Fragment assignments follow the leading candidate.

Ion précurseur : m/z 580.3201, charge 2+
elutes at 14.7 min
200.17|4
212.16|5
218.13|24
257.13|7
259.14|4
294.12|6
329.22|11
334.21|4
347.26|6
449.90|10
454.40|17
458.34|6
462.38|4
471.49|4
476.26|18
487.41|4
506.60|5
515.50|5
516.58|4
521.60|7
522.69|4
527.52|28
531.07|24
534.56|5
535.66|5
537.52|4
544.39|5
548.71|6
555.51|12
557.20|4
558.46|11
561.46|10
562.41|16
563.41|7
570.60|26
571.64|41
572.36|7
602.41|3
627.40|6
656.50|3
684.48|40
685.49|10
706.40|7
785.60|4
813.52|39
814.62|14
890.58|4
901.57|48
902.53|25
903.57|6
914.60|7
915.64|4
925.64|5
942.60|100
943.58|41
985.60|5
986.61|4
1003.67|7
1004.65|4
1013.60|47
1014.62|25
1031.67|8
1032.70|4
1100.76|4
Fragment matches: 218.13 = y(2) +AK; 347.26 = y(3) +E; 476.26 = y(4) +E; 706.40 = y(6) +TE; 890.58 = y(8) +AI; 1003.67 = y(9) +L; 454.40 = b(4); 555.51 = b(5) +T; 684.48 = b(6) +E; 813.52 = b(7) +E; 942.60 = b(8) +E; 1013.60 = b(9) +A; 200.17 = y(2)-H2O; 329.22 = y(3)-H2O; 458.34 = y(4)-H2O; 537.52 = b(5)-H2O; 527.52 = a(5); 656.50 = a(6); 914.60 = a(8); 571.64 = p-H2O²⁺; 685.49 = b(6)+i; 814.62 = b(7)+i; 943.58 = b(8)+i; 1004.65 = y(9)+i; 1014.62 = b(9)+i
Matches: {"RLAITEEEAK": 0.99}
Theoretical neutral mass: 1158.6245 Da; Matched intensity: 62%; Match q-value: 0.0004; Organism: Bacillus subtilis; Termini: one end was not made by the enzyme

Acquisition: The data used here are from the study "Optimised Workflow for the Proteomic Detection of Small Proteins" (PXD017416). The sample was sourced from Bacillus subtilis subsp. subtilis str. 168. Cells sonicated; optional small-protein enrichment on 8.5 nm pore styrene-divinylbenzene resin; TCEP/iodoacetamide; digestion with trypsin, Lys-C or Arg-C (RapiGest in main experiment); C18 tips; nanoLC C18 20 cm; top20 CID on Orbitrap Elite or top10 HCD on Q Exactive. The sample: strain: 168 trp+; material: cells (intracellular proteins); extract: Lys-C digest; method: LTQ Orbitrap Elite, CID. Protease: trypsin. Fragment ions were generated by CID. MS2 resolution: low (0.5 m/z tolerance).